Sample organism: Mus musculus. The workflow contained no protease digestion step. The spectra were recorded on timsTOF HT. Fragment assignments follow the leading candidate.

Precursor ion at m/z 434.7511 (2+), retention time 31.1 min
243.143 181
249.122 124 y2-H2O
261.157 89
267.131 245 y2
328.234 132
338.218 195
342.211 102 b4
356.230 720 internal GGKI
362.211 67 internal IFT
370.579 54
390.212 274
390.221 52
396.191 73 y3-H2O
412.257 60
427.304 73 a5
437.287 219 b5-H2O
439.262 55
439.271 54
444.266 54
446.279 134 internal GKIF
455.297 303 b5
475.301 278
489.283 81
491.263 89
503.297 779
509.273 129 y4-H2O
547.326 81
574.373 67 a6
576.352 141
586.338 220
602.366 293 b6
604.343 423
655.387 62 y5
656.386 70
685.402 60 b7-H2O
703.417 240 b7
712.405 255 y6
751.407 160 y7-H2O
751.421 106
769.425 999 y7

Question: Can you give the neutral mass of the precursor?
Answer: 867.488 Da, found by subtracting 1.00728 from the m/z and multiplying the difference by 2.

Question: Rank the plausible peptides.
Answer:
1. VGGKIFTF: 98%